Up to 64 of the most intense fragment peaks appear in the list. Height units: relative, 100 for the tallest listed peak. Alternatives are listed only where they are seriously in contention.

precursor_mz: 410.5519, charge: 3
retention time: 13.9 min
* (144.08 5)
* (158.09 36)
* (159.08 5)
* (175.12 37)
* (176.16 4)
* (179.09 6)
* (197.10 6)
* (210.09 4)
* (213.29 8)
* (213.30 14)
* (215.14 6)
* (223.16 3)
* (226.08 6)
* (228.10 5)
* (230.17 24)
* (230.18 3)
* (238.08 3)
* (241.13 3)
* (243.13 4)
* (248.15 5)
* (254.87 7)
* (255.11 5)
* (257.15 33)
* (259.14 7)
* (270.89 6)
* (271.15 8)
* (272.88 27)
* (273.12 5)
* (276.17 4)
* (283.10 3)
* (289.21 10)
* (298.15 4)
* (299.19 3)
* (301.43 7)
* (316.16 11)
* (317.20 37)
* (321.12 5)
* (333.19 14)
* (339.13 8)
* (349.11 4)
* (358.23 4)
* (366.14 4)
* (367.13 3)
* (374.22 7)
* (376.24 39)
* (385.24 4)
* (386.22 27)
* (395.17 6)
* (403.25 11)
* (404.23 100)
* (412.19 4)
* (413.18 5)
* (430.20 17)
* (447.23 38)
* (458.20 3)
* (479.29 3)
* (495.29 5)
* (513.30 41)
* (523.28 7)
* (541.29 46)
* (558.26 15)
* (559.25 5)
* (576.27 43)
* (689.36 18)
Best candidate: [TMT6plex]-SSHLENGTR
How sure: 99%
Chemical formula: C47[13C]4H85N16[15N]O18
Precursor mass error: -2.0 ppm
Explained intensity: 71%
Bond coverage: 8 of 8
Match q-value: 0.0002
Protein: Dedicator of cytokinesis protein 4 (Dock4, P59764)
Position in protein: 1952-1960
Organism: Mus musculus
Peaks accounted for: 158.09: y1-NH3, 159.08: internal-GT, 175.12: y1, 215.14: internal-LE-CO, 230.17: whole tag, 243.13: internal-LE, 255.11: internal-NGT-H2O, 259.14: y2-NH3, 271.15: b3++, 273.12: internal-NGT, 276.17: y2, 289.21: a1, 316.16: y3-NH3, 317.20: b1, 333.19: y3, 376.24: a2, 386.22: b2-H2O, 404.23: b2, 430.20: y4-NH3, 447.23: y4, 513.30: a3, 523.28: b3-H2O, 541.29: b3, 558.26: y5-H2O, 559.25: y5-NH3, 576.27: y5, 689.36: y6

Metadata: Species: Mus musculus. Insoluble proteome of hippocampus from 12-month-old wild-type and N40K transgenic mice (splicing-related Alzheimer's disease model) was profiled to find protein changes in insoluble fractions. Samples were TMT-multiplexed and fractionated by basic pH reverse-phase chromatography before LC-MS/MS. Sample details: run type: fraction series; material: hippocampus; time: 12 months of age; extract: RIPA-insoluble fraction (8 M urea, 2% SDS); tmt mix: wild type and N40K transgenic; fraction: 25. Digestion protease: trypsin. Spectra were recorded on Q Exactive HF using HCD fragmentation.